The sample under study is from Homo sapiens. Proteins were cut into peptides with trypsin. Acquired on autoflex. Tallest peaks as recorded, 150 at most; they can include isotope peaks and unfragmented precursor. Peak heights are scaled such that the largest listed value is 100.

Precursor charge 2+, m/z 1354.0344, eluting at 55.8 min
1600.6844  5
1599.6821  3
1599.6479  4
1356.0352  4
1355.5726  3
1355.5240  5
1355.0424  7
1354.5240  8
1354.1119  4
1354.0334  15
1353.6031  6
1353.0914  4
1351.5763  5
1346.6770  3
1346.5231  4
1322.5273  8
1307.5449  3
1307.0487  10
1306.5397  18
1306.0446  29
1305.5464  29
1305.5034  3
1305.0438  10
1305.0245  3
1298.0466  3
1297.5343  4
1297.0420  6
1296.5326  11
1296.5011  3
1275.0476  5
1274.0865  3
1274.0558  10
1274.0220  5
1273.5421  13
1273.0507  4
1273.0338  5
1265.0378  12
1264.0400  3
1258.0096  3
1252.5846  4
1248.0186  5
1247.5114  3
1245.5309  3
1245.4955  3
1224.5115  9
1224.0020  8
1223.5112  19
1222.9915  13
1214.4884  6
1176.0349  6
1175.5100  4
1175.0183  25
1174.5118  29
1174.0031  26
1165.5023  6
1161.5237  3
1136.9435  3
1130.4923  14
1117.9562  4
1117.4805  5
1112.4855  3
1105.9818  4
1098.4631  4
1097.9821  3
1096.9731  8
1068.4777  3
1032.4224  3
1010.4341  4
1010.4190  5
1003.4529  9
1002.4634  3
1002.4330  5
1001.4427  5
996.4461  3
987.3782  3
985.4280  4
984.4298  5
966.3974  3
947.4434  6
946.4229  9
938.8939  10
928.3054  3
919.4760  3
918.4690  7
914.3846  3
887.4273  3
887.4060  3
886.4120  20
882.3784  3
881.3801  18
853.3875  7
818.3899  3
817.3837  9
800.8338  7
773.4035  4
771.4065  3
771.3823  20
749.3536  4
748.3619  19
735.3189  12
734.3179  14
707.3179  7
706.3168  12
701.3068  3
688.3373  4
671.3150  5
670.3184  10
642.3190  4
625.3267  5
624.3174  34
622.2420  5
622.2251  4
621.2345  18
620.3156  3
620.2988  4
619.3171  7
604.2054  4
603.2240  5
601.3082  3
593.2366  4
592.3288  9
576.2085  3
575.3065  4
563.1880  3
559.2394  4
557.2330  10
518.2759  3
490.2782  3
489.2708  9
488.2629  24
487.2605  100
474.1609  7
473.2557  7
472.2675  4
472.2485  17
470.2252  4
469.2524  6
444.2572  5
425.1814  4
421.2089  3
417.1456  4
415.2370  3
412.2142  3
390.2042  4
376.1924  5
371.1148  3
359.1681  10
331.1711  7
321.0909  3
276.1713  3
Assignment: DM(+15.99)PGGFLFEGLS(+79.97)DDEDDFHPNTR
Confidence: 99%
Chemical formula: C113H160N29O45PS
Calculated monoisotopic mass: 2706.0581 Da
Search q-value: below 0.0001
Precursor neutral mass: 2706.054 Da
Order not fixed by the main ion series: P3-G4, G10-D13, T22-R23
Labelled peaks:
mz,ion
487.2605,y(4)
624.3174,y(5)
1174.5118,y(21)-H3PO4²⁺+i
1305.5464,prec-H3PO4²⁺+i
1306.0446,prec-H3PO4²⁺+2i
1174.0031,y(21)-H3PO4²⁺
1175.0183,y(21)-H3PO4²⁺+2i
488.2629,y(4)+i
771.3823,y(6)
886.4120,y(7)
1306.5397,prec-H3PO4²⁺+3i
621.2345,b(6)
881.3801,b(8)
1354.0334,prec²⁺
734.3179,b(7)
1130.4923,y(9)
1222.9915,y(21)²⁺
735.3189,b(7)+i
1296.5326,y(22)²⁺
557.2330,b(6)-CH4SO
359.1681,PGGF internal
1305.0438,prec-H3PO4²⁺
670.3184,b(7)-CH4SO
1003.4529,b(10)-CH4SO
817.3837,b(8)-CH4SO
489.2708,y(4)+2i
1096.9731,y(19)-H3PO4²⁺
1354.5240,prec²⁺+i
474.1609,b(5)
853.3875,a(8)
1297.0420,y(22)²⁺+i
1214.4884,y(21)-NH3²⁺
469.2524,y(4)-H2O
622.2420,b(6)+i
625.3267,y(5)+i
1248.0186,y(22)-H3PO4²⁺+i
603.2240,b(6)-H2O
1600.6844,y(14)-H3PO4+i
1001.4427,y(8)
984.4298,y(8)-NH3
390.2042,y(3)
1010.4341,b(9)
593.2366,a(6)
1175.5100,y(21)-H3PO4²⁺+3i
1297.5343,y(22)²⁺+2i
985.4280,y(8)-NH3+i
417.1456,b(4)
1298.0466,y(22)²⁺+3i
490.2782,y(4)+3i
276.1713,y(2)
1599.6821,y(14)-H3PO4
1112.4855,y(9)-H2O
1245.5309,y(10)
882.3784,b(8)+i
1247.5114,y(22)-H3PO4²⁺
818.3899,b(8)-CH4SO+i
1068.4777,y(18)-H3PO4²⁺
1136.9435,y(19)-H2O²⁺
987.3782,y(16)²⁺